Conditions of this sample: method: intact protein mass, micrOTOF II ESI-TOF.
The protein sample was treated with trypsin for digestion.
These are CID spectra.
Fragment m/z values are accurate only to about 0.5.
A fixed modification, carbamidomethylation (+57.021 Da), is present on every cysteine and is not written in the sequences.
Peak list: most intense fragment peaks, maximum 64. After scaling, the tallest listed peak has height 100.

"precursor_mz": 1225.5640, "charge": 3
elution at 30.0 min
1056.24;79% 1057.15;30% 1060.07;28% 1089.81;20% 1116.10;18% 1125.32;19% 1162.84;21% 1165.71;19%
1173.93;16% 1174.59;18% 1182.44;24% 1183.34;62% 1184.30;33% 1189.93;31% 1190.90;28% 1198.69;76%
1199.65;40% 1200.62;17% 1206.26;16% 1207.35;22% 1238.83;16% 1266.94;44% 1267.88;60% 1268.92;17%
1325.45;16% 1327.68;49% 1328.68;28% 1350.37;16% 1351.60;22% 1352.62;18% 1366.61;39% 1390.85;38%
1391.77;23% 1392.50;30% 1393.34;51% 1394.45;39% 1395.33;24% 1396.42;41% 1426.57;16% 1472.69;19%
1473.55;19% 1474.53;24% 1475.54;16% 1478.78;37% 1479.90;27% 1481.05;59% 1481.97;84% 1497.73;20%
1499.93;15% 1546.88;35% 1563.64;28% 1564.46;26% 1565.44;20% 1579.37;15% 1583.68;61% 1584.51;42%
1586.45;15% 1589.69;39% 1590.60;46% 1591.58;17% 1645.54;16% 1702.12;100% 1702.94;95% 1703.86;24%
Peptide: TPEGQAPEEIIMDQHEEIEAVEPEASAEQVDPR at M+1 (confidence 0.35); TPEGQAPEEIIMDQ[Deamidated]HEEIEAVEPEASAEQVDPR (confidence 0.05)
The extra dalton could be deamidation or an isotope peak.
Observed mass: 3673.670 Da (M+1 peak)
Ions assigned (best match):
b21++ 1173.93
y21++ 1189.93
y11 1198.69
y11 M+1 1199.65
b22++ 1238.83
y12 1327.68
y12 M+1 1328.68
b24++ 1351.60
y13 1426.57
y14 1497.73
y29++ 1645.54
b31++ 1702.12